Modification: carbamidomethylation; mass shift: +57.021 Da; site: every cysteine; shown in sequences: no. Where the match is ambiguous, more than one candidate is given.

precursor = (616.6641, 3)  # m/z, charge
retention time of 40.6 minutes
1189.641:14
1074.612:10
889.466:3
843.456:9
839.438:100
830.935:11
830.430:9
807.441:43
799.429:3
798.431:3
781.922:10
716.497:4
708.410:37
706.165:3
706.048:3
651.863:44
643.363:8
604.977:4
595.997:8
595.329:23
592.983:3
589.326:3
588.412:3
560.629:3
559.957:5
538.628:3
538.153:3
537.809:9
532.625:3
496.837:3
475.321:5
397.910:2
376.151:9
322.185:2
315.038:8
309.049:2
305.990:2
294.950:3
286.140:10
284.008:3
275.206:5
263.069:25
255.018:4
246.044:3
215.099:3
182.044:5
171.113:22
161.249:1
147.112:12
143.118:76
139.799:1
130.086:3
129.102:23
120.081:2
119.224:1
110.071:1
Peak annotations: y1 = 147.112; y2 = 275.206; y4 = 475.321; y5 = 588.412; y6 = 716.497; y9 = 1074.612; y9 2+ = 537.809; y10 = 1189.641; y10 2+ = 595.329; y11 2+ = 651.863; y12 2+ = 708.410; y13 2+ = 781.922; y14 2+ = 839.438; y14 3+ = 559.957; y15 3+ = 592.983; b2 = 171.113; b3 = 286.140; y1-H2O = 129.102; y1-NH3 = 130.086; y11-NH3 2+ = 643.363; y14-CH4SO 2+ = 807.441; y14-H2O 2+ = 830.430; y14-NH3 2+ = 830.935; a2 = 143.118; int. DM[+15.9949] = 263.069; int. DM[+15.9949]L = 376.151
Candidate: AVDM[+15.9949]LLDNEDKISIKK
Certainty: 0.99
Precursor error: -0.3 ppm
Explained intensity: 84%
Bonds covered: 12 of 15
Protein match: Vacuolar protein sorting-associated protein 41 homolog (VPS41, P49754)
Protein positions: 567-582
Species: Homo sapiens

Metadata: Biological source: Homo sapiens. Protease: trypsin. Fragmentation used: HCD.